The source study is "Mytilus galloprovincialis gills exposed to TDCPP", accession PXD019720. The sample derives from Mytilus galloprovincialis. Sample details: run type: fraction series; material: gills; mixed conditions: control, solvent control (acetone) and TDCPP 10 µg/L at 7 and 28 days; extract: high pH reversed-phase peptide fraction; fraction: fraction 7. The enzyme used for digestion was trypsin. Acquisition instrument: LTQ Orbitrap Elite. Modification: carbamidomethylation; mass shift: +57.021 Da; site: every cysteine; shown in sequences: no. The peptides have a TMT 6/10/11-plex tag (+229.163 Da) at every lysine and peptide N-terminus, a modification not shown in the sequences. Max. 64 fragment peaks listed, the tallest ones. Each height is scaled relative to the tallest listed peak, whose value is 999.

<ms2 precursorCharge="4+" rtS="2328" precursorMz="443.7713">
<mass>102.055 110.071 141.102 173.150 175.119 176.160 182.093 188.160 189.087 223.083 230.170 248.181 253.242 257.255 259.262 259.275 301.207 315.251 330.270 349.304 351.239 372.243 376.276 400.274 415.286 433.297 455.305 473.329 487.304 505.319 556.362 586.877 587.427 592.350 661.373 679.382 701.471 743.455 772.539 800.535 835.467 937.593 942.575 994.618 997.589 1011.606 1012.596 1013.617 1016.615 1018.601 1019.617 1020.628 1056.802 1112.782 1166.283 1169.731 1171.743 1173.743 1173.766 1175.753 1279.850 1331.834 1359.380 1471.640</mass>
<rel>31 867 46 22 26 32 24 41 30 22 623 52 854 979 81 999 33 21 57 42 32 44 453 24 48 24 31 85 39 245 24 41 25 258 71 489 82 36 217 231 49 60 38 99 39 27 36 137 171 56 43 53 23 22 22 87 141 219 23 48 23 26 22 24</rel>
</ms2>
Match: KNVHGVSSEK (firm)
Modified residues: only the fixed ones
Explained intensity: 44%
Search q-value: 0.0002
Protein: Sperm-associated antigen 8 (MGAL_10B089814, A0A8B6HUQ2)
Order taken from the database: none
Peak labels: imm. E (102.06); imm. H (110.07); intact tag (230.17); b2++ (351.24); y1 (376.28); y2-H2O (487.30); y2 (505.32); b1 (587.43); y3 (592.35); y4-H2O (661.37); y4 (679.38); b2 (701.47); a3 (772.54); b3 (800.54); y6 (835.47); b4 (937.59); b5 (994.62)